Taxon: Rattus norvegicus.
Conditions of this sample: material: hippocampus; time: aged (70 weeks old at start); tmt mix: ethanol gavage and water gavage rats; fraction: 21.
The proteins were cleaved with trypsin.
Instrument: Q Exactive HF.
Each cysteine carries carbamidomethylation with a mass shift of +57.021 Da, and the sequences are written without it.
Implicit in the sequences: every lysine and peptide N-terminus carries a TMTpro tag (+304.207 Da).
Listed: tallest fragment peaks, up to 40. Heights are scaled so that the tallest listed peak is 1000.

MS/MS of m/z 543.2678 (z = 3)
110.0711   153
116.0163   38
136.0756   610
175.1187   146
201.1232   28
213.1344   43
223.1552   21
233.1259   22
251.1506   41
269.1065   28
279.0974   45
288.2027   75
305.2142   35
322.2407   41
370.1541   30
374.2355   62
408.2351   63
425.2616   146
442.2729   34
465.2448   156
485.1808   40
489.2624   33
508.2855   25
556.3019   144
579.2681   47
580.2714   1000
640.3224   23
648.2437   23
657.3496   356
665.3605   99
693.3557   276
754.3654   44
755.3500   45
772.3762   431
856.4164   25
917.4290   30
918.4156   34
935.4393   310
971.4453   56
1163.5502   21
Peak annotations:
175.1187	y1
288.2027	y2
425.2616	y3
213.1344	y3²⁺
556.3019	y4
657.3496	y5
772.3762	y6
935.4393	y7
1163.5502	y9
465.2448	b1
580.2714	b2
693.3557	b3
856.4164	b4
971.4453	b5
408.2351	y3-NH3
640.3224	y5-NH3
754.3654	y6-H2O
755.3500	y6-NH3
917.4290	y7-H2O
918.4156	y7-NH3
665.3605	a3
223.1552	int. HL-CO
251.1506	int. HL
269.1065	int. MH
279.0974	int. YD
370.1541	int. TMH
485.1808	int. DTMH
110.0711	H immonium
136.0756	Y immonium
305.2142	intact tag
Match: CDIYDTMHLR [0.99]
Modified residues: only the fixed ones
Elemental formula: C63[13C]7H111N17[15N]2O21S2
Calculated mass: 1626.7819 Da
Cleavages seen: 9 of 9
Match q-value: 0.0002
Taxon: Rattus norvegicus
Residues whose order the peaks leave open: none